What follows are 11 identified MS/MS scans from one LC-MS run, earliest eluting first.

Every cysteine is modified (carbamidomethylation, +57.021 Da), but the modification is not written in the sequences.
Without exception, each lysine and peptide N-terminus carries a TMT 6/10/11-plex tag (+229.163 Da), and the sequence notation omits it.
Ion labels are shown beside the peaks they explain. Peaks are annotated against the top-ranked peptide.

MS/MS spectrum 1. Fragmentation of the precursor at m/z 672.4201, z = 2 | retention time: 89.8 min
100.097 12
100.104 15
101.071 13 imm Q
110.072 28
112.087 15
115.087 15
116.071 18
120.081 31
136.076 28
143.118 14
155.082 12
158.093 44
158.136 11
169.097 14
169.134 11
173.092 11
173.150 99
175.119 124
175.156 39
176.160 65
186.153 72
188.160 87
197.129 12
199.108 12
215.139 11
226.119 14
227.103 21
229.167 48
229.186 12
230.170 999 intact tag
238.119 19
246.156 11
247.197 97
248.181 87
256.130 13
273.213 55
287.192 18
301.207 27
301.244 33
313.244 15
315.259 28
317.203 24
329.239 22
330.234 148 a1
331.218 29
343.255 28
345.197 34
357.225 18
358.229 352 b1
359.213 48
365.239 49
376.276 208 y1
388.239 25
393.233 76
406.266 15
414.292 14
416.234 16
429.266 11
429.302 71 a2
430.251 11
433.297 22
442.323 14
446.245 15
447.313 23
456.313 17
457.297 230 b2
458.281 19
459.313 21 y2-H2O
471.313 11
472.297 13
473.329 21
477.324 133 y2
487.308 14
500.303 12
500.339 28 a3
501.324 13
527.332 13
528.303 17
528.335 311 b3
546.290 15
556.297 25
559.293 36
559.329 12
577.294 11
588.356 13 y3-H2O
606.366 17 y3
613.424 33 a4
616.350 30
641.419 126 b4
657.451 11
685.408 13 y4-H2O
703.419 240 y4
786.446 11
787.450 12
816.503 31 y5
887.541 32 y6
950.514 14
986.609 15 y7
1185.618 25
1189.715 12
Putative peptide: QVALPETK, probability 99%

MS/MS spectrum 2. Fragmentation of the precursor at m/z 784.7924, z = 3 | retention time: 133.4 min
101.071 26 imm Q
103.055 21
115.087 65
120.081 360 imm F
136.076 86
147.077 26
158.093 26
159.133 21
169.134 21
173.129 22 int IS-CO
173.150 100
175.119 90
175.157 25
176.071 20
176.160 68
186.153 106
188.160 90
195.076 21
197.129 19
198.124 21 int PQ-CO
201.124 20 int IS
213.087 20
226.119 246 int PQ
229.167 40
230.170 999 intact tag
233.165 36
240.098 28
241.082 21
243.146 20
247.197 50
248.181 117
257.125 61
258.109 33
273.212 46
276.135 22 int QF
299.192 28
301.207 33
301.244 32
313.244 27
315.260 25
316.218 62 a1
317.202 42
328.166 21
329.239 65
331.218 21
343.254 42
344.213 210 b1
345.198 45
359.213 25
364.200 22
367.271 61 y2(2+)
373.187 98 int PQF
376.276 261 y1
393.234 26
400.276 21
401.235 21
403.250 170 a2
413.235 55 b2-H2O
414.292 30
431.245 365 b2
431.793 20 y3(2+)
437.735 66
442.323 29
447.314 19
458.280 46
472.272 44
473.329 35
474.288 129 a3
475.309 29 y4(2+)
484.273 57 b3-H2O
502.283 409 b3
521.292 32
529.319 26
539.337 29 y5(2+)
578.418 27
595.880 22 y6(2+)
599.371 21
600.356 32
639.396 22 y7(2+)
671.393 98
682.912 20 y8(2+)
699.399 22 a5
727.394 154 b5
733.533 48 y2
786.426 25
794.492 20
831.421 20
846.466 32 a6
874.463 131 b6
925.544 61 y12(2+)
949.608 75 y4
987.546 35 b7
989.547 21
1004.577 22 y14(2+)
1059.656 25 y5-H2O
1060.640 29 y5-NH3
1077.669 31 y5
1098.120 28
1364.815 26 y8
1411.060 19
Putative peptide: NSAPQFISSIQSEKK as its M+1 isotope, probability 99%

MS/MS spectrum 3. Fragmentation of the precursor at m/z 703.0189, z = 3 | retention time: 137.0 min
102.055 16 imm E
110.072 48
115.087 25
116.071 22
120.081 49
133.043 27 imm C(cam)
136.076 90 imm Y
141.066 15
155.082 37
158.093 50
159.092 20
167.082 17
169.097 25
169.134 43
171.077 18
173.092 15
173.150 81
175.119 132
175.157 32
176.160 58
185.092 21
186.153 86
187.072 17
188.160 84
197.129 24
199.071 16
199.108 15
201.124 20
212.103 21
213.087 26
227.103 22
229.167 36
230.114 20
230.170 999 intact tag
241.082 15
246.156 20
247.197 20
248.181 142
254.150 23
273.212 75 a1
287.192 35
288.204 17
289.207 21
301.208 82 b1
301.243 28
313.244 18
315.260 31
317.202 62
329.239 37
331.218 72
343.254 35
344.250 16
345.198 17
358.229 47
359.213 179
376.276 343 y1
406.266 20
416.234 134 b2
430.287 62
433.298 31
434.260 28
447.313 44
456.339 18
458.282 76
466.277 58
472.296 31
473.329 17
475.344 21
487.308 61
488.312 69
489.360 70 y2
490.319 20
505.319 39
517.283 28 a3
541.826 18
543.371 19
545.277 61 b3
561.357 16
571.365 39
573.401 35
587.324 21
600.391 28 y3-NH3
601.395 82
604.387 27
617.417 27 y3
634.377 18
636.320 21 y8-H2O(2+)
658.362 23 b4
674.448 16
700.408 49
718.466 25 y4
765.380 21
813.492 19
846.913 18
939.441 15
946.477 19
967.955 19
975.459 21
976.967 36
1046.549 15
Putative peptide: ADELCEQYETQLK and a sodium ion in place of a proton (+21.982 Da), position not fixed by the fragments, probability 90%

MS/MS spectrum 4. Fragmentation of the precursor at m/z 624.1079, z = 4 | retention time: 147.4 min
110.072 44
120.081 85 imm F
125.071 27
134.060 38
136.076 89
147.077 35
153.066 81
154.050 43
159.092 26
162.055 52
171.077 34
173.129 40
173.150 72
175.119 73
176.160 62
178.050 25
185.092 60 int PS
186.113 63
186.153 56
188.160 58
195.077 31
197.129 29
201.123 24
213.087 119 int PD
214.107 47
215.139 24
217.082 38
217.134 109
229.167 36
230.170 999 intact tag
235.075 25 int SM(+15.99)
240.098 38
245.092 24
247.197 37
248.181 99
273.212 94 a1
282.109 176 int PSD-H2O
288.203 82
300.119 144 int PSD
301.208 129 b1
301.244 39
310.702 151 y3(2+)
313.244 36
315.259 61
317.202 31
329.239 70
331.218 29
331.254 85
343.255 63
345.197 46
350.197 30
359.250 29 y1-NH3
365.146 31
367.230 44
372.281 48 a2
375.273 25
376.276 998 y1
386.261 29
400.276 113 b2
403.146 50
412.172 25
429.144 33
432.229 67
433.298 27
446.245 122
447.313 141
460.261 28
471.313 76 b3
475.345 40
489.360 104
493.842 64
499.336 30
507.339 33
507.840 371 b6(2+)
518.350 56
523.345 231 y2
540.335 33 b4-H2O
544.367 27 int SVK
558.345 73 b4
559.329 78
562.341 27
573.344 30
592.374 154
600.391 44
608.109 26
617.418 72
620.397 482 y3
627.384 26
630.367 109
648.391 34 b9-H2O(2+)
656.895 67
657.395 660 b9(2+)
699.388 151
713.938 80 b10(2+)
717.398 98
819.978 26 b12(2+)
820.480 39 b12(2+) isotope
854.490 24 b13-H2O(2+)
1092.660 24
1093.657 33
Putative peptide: AVASVKPSDLPDSM(+15.99)PFK as its M+1 isotope, probability 99%

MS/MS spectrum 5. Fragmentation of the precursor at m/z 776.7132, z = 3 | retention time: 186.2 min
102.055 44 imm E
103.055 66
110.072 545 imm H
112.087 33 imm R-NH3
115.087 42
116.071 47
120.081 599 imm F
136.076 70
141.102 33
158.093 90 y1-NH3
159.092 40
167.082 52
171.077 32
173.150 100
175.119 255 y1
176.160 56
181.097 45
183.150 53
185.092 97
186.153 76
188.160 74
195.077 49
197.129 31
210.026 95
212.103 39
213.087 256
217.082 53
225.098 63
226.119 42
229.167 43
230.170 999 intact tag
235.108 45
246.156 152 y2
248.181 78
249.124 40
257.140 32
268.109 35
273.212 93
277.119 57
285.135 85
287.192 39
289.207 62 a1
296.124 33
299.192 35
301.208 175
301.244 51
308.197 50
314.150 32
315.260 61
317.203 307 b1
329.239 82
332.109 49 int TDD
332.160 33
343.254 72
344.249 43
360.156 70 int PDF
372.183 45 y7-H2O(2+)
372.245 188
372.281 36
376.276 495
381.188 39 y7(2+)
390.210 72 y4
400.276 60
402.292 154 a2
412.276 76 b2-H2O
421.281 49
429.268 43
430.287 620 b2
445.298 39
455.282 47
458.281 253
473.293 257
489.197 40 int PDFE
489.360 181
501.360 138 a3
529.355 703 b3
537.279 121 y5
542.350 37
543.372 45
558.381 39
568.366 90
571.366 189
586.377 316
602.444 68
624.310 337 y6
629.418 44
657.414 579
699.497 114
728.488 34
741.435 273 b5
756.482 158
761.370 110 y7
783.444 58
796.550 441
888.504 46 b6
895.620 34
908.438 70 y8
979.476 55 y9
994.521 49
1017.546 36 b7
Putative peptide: SLVPDFETDDAFHSFSGAR as its M+1 isotope, probability 99%

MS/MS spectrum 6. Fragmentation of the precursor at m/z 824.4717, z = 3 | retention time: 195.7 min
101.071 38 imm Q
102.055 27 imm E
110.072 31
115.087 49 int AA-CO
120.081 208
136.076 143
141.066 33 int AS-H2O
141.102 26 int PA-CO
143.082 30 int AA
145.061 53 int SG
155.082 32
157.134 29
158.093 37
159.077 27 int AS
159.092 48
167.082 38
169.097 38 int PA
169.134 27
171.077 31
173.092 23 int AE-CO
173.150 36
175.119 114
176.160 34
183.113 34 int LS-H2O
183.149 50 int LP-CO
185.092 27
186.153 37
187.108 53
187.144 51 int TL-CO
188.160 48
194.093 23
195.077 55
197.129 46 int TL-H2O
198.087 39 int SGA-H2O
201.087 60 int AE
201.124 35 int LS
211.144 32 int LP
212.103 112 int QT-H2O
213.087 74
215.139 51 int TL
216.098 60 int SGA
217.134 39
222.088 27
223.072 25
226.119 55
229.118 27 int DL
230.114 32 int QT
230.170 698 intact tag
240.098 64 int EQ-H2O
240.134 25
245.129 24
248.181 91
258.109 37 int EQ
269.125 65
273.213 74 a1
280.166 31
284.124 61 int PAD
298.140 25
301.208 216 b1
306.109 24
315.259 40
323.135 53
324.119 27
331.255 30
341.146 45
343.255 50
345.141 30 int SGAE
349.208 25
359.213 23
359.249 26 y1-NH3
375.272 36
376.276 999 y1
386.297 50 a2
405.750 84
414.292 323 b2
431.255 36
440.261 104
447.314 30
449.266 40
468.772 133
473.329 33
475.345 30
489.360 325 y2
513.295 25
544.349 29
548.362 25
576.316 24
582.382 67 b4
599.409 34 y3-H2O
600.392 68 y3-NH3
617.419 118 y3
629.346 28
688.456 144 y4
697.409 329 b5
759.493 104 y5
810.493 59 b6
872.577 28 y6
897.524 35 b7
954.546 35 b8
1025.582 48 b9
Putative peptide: ALPADLSGASGAEQTLAAQIK as its M+1 isotope, probability 99%

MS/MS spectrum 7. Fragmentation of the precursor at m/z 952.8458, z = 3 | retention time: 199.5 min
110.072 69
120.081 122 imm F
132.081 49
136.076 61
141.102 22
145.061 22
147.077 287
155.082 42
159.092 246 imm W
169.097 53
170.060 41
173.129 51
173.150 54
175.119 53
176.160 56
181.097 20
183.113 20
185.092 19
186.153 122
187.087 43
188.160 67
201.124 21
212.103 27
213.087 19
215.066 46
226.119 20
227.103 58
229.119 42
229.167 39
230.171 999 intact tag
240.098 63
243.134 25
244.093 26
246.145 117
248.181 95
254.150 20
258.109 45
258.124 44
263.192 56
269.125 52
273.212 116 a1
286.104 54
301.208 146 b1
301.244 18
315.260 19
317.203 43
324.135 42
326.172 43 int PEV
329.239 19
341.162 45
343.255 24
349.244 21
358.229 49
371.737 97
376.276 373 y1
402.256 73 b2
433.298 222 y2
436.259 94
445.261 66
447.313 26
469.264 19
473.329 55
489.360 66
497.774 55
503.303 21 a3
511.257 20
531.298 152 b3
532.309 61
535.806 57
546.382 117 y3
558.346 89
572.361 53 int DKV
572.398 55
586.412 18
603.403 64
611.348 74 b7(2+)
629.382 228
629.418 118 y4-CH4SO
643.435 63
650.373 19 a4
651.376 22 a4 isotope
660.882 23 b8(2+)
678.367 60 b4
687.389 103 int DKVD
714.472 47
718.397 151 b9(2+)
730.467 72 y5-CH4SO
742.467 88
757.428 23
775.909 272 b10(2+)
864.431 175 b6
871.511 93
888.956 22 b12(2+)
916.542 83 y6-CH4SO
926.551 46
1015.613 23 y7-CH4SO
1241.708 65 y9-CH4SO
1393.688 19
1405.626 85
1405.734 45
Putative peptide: ATEFADKVDDPEVWTM(+15.99)LGK as its M+1 isotope, probability 95%

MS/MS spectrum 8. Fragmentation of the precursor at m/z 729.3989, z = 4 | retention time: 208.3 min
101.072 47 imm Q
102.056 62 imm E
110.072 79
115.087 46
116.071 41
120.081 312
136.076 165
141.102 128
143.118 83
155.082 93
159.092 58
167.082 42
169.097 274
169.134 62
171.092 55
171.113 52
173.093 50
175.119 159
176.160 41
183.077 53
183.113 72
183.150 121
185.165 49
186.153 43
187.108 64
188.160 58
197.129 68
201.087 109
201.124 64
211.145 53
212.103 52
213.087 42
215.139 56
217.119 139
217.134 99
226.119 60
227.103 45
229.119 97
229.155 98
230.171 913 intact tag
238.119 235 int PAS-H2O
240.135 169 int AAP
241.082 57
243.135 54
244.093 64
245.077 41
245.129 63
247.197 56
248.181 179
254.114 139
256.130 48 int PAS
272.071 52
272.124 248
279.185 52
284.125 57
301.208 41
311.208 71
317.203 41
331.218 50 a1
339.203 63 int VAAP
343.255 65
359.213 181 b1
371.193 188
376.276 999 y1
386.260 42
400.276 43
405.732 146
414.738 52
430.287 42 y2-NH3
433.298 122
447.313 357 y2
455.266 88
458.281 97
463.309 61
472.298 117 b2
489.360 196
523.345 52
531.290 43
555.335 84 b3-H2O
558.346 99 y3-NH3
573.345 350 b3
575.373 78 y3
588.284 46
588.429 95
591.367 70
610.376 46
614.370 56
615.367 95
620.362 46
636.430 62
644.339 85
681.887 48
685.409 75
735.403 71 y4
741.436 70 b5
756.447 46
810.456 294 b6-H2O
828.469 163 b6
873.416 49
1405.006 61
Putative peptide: ELTPASVAAPAAVTEAEVLECQAK as its M+1 isotope, probability 90%

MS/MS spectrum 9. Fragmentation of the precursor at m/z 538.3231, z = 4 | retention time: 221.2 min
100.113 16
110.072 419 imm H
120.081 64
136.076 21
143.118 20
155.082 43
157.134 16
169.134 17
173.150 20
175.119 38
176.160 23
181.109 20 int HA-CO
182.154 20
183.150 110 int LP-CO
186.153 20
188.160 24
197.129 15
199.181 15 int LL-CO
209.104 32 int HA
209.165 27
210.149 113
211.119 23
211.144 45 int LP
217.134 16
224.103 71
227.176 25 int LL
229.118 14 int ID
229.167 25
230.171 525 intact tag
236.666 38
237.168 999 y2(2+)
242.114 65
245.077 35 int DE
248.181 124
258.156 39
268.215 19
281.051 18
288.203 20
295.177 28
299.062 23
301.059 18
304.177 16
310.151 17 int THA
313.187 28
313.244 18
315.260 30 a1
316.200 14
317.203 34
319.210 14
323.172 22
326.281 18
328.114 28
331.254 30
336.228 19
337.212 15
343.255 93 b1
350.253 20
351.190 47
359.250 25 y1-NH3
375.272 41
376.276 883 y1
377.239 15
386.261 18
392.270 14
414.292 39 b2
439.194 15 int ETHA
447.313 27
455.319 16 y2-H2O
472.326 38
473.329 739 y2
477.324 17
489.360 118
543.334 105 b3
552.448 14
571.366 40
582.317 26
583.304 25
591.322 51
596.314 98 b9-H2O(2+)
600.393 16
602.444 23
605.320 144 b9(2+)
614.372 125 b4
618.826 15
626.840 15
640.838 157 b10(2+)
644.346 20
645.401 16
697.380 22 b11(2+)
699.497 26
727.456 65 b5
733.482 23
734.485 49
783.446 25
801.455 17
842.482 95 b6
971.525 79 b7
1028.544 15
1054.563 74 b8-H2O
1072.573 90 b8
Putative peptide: LAEAIDETHALLGLPK as its M+1 isotope, probability 98%

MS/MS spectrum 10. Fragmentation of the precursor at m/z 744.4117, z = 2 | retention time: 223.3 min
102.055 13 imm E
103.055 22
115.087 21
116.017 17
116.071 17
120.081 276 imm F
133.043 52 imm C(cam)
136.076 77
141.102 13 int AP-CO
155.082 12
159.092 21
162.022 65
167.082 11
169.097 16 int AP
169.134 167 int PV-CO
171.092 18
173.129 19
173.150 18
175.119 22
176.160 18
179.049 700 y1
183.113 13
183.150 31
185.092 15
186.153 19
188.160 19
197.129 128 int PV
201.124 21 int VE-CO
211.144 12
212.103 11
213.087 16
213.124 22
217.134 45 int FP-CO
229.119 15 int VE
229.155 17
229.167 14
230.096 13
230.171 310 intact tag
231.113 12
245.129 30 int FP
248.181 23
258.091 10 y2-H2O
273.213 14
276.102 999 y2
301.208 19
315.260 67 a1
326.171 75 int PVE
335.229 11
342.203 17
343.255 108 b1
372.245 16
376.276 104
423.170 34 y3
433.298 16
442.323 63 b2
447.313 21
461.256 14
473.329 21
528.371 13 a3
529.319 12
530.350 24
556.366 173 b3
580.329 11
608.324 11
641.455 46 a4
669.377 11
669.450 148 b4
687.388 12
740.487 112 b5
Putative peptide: IVNLAPVEFPC, probability 99%

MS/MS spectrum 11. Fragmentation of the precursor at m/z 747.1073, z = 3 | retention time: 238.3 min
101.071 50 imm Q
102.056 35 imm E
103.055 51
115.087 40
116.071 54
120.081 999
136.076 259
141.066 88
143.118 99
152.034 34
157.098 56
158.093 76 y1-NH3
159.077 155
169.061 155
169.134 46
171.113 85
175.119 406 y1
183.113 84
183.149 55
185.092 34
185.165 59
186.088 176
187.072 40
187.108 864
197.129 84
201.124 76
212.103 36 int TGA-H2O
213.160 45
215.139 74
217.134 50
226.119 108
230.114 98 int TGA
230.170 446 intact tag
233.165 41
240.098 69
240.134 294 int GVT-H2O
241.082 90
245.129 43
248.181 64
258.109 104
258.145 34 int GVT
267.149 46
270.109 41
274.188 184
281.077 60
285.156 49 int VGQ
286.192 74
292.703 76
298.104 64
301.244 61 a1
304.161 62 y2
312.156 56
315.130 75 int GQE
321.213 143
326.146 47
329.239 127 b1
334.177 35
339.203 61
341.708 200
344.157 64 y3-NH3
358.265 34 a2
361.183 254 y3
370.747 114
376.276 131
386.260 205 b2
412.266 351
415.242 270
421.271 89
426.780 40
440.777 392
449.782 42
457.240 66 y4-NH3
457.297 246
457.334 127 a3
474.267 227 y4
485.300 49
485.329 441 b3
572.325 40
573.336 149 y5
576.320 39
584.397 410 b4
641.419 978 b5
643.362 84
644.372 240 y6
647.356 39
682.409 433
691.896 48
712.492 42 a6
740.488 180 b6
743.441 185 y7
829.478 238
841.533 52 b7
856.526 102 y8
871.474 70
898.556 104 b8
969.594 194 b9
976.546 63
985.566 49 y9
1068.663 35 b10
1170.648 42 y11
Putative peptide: VGVVGVTGAVGQEIVAVLGER as its M+1 isotope, probability 99%

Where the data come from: Source organism: Emiliania huxleyi. Quantitative TMT proteomics of whole-cell Emiliania huxleyi proteome over a 24 hour light/dark cycle, and comparing calcifying C-cells with non-calcifying N-cells. The design samples time points across the diel cycle. Enzyme used for proteolysis: trypsin. Which instrument and fragmentation? Q Exactive HF and HCD.